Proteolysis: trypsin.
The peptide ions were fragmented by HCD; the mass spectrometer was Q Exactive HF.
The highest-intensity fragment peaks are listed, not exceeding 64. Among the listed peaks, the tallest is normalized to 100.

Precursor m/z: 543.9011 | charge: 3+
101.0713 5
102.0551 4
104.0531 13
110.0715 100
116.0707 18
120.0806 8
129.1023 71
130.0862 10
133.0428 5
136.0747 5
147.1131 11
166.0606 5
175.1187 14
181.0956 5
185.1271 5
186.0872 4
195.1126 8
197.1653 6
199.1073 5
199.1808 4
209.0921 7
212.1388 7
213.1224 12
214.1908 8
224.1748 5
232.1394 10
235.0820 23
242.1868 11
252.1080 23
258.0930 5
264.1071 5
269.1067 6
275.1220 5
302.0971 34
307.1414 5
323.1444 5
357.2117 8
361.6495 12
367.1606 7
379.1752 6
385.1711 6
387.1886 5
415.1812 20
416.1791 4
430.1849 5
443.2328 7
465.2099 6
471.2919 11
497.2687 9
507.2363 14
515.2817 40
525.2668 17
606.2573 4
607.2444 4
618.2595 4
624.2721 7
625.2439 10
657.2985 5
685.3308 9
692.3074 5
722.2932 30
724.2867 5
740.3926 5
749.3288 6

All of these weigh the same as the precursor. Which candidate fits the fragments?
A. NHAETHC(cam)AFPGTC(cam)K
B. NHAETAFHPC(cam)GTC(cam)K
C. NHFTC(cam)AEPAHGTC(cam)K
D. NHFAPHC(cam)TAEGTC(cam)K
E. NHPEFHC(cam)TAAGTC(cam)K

NHAETAFHPC(cam)GTC(cam)K, candidate B. b and y ions that find a matching peak: 5 for A, 10 for B, 4 for C, 4 for D and 4 for E.

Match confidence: 99%
Peak labels:
102.0551 E immonium
110.0715 H immonium
120.0806 F immonium
129.1023 y(1)-H2O
130.0862 y(1)-NH3
133.0428 C(cam) immonium
147.1131 y(1)
235.0820 b(2)-NH3
252.1080 b(2)
307.1414 y(2)
323.1444 b(3)
361.6495 y(6)++
430.1849 y(7)++
465.2099 y(4)
606.2573 b(6)-H2O
607.2444 b(6)-NH3
624.2721 b(6)
625.2439 y(5)
722.2932 y(6)